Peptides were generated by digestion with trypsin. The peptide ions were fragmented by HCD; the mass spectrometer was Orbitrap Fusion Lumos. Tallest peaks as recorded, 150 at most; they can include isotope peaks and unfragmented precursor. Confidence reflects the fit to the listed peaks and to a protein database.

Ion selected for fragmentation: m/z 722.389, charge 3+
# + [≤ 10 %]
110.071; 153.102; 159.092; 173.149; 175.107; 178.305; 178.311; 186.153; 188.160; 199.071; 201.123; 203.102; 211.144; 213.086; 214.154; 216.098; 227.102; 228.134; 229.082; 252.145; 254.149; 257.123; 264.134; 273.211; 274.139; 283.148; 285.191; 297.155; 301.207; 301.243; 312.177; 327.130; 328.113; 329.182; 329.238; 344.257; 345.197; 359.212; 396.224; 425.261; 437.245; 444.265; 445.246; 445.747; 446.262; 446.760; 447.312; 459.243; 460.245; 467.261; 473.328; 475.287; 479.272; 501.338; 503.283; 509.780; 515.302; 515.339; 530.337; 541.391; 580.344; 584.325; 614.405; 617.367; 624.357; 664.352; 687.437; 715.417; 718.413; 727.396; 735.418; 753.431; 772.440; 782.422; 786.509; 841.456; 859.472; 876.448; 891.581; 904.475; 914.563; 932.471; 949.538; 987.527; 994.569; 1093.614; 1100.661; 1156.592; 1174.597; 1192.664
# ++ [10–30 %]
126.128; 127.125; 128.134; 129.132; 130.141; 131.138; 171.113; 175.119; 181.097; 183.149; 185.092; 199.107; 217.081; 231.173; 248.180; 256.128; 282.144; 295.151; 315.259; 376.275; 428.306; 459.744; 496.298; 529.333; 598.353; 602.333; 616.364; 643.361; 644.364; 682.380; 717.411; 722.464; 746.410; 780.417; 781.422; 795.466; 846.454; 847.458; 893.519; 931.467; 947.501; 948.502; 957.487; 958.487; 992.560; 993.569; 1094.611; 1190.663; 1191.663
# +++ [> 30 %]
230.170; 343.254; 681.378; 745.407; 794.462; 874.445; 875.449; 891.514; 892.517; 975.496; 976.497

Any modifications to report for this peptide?
Modified: yes (a TMT 6/10/11-plex tag on the N-terminus).

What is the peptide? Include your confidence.
(+229.16)-LWSEETPTTPIGQAIHR (confidence 0.99)

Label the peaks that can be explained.
mz,ion
175.12,y_1 +R
312.18,y_2 +H
425.26,y_3 +I
496.30,y_4 +A
624.36,y_5 +Q
681.38,y_6 +G
794.46,y_7 +I
891.51,y_8 +P
446.26,y_8++
992.56,y_9 +T
1093.61,y_10 +T
1190.66,y_11 +P
343.25,b_1 +(+229.16)-L
529.33,b_2 +W
616.36,b_3 +S
745.41,b_4 +E
874.45,b_5 +E
975.50,b_6 +T
295.15,y_2-NH3
479.27,y_4-NH3
664.35,y_6-NH3
598.35,b_3-H2O
727.40,b_4-H2O
957.49,b_6-H2O
315.26,a_1
501.34,a_2
717.41,a_4
846.45,a_5
947.50,a_6
171.11,int. IG
175.11,int. TT-CO
181.10,int. TP-H2O
183.15,int. PI-CO
185.09,int. TT-H2O
199.07,int. SE-H2O
199.11,int. TP
203.10,int. TT
211.14,int. PI
217.08,int. SE
257.12,int. GQA
396.22,int. PIGQ
467.26,int. PIGQA
580.34,int. PIGQAI
110.07,immonium H
159.09,immonium W
230.17,intact tag
126.13,reporter
127.13,reporter
128.13,reporter
129.13,reporter
130.14,reporter
131.14,reporter
231.17,intact tag isotope
344.26,b_1 isotope
530.34,b_2 isotope
617.37,b_3 isotope
682.38,y_6 isotope
718.41,a_4 isotope
746.41,b_4 isotope
795.47,y_7 isotope
847.46,a_5 isotope
875.45,b_5 isotope
876.45,b_5 2nd isotope
892.52,y_8 isotope
893.52,y_8 2nd isotope
948.50,a_6 isotope
958.49,b_6-H2O isotope
976.50,b_6 isotope
993.57,y_9 isotope
994.57,y_9 2nd isotope
1094.61,y_10 isotope